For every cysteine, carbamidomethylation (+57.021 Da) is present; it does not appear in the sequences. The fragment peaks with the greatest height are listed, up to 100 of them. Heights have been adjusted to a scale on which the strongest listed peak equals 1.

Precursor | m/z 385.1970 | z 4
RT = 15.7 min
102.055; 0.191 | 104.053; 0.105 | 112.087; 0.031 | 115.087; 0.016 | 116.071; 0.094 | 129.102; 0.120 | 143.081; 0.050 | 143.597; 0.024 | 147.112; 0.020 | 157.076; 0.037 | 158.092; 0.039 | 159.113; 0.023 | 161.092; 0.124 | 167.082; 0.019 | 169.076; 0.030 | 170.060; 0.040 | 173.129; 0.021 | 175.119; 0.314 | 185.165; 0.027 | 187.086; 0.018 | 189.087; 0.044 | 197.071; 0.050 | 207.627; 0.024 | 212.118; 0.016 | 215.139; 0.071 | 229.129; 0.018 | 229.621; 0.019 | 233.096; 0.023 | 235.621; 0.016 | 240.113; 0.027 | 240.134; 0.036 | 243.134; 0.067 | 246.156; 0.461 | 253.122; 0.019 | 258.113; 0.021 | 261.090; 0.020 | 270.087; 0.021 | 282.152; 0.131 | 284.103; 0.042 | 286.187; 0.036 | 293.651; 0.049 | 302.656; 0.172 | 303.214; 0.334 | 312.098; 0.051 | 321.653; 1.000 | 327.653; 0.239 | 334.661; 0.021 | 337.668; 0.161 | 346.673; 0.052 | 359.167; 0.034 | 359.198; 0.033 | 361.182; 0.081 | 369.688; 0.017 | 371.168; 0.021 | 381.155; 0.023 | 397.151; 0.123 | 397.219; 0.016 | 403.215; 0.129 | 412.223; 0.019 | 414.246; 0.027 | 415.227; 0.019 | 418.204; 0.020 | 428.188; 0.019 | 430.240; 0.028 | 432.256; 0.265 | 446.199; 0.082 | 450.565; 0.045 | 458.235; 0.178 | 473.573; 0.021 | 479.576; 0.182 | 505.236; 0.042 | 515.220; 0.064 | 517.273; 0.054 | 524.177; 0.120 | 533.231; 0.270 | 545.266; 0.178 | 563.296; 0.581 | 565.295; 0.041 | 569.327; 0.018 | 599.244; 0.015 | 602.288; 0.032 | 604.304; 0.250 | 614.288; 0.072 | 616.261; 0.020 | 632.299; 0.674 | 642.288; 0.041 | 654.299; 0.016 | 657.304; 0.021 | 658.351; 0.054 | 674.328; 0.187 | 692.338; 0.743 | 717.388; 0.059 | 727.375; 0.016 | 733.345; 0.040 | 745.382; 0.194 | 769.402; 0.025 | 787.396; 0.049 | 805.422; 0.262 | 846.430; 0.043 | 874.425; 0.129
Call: TSDRSSVLEMEKR [99%]
Modified residues: none | Chemical formula: C61H108N20O24S | Calculated mass: 1536.7566 Da | Matched intensity: 42% | Species: Homo sapiens | Order not fixed by the main ion series: R4-V7
Marked peaks: {"102.055": "immonium E", "104.053": "immonium M", "112.087": "immonium R-NH3", "143.597": "y2-NH3²⁺", "158.092": "y1-NH3", "161.092": "a2", "175.119": "y1", "189.087": "b2", "207.627": "y3-H2O²⁺", "282.152": "y4²⁺", "286.187": "y2-NH3", "303.214": "y2", "337.668": "y5-H2O²⁺", "346.673": "y5²⁺", "359.167": "int. SDR", "403.215": "y6²⁺", "412.223": "y10³⁺", "414.246": "y3-H2O", "415.227": "y3-NH3", "430.240": "int. RSSV", "432.256": "y3", "446.199": "int. SDRS", "450.565": "y11³⁺", "479.576": "y12³⁺", "563.296": "y4", "674.328": "y5-H2O", "692.338": "y5", "733.345": "b7", "805.422": "y6", "846.430": "b8"}

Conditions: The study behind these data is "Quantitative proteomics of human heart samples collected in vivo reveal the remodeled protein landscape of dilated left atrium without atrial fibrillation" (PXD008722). Biological source: Homo sapiens. Experimental condition: material: right atrium biopsy; clinical group: mitral valve regurgitation; fraction: 6. The digest was prepared with trypsin. The peptide ions were fragmented by HCD; the mass spectrometer was Q Exactive.